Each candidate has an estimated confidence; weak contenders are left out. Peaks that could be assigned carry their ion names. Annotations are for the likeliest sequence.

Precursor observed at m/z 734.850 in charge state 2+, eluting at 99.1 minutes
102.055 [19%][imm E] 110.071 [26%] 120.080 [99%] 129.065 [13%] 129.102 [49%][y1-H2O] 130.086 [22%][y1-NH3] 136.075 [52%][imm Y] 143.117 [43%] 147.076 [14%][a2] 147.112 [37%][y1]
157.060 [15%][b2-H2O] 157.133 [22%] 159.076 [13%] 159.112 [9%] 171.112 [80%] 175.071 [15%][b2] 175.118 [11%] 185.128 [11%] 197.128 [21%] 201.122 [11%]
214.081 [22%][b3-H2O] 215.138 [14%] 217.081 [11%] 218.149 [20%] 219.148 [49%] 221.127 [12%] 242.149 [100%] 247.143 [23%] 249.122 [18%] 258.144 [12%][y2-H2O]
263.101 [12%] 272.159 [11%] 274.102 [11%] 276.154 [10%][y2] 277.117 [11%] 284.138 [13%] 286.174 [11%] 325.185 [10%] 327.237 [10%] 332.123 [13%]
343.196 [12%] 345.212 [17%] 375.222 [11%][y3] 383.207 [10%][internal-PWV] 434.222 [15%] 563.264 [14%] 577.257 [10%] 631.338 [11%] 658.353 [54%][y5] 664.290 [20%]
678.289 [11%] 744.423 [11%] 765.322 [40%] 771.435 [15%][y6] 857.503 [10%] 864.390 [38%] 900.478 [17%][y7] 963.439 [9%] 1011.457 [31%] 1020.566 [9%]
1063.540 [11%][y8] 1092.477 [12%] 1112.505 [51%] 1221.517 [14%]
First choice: SSGSSYELPWVEK
Estimated confidence: almost certain, 99%
Competing matches: none found
Modifications: none; Calculated mass: 1467.6882 Da; Bond coverage: 8 of 12; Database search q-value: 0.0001; Precursor neutral mass: 1467.685 Da; Residues whose order the peaks leave open: G3-S5, P9-W10
Probable second peptide in the scan: GLAITFVSDETDAK (2+), giving 171.112 b2 | 218.149 y2 | 242.149 b3 | 434.222 y4 | 563.264 y5 | 678.289 y6 | 765.322 y7 | 864.390 y8 | 1011.457 y9 | 1112.505 y10

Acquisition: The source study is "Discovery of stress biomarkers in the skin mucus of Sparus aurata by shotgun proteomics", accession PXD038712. Organism(s): Sparus aurata. Experimental condition: material: skin mucus; treatment: hypoxia. Protease used: trypsin. Instrument used: Q Exactive.